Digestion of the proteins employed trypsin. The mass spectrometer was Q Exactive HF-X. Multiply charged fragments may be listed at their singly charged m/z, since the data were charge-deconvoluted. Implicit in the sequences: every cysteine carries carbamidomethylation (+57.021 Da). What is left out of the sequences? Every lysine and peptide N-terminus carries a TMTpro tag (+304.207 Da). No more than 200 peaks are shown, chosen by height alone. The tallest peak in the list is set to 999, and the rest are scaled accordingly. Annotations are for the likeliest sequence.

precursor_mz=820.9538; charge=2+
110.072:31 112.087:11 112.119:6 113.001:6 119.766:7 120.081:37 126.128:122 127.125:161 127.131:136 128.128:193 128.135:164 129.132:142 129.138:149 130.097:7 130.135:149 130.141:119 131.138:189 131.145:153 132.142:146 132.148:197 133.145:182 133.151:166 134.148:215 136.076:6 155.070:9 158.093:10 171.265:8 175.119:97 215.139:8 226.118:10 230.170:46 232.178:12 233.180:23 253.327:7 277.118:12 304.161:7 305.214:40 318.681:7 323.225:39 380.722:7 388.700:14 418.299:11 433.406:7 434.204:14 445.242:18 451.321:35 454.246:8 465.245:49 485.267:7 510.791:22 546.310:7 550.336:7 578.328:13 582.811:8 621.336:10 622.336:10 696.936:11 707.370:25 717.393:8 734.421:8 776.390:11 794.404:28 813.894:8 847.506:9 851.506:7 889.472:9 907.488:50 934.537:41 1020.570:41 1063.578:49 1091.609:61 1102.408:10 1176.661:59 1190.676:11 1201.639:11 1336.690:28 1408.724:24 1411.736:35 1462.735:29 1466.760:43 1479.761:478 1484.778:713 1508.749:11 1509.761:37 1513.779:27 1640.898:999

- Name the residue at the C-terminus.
  That is arginine (R).

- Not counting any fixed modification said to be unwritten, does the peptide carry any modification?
  Yes, it carries deamidation on Q10.

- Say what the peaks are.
  y(1)	175.119
y(2)	304.161
y(5)	621.336
y(6)	734.421
y(7)	847.506
y(8)	934.537
y(9)	1063.578
y(10)	1176.661
b(1)	465.245
b(2)	578.328
b(3)	707.370
b(4)	794.404
b(5)	907.488
b(6)	1020.570
b(7)	1091.609
b(8)	1190.676
y(1)-NH3	158.093
y(3)-NH3	434.204
y(6)-NH3	717.393
b(4)-H2O	776.390
b(5)-H2O	889.472
a(2)	550.336
p	1640.898
imm. R-NH3	112.087
imm. F	120.081
intact tag	305.214
reporter ion	126.128
reporter ion	127.125
reporter ion	127.131
reporter ion	128.128
reporter ion	128.135
reporter ion	129.132
reporter ion	129.138
reporter ion	130.135
reporter ion	130.141
reporter ion	131.138
reporter ion	131.145
reporter ion	132.142
reporter ion	132.148
reporter ion	133.145
reporter ion	133.151
reporter ion	134.148

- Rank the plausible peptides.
  - CIESLLAVFQ(deam)R | 98%

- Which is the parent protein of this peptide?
  Protein S100 (S100A11, A0A9F2PNF5), residues 15 to 25.

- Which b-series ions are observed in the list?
  b1, b2, b3, b4, b5, b6, b7 and b8.

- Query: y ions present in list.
  y1, y2, y5, y6, y7, y8, y9 and y10.

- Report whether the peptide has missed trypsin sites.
  No missed cleavages.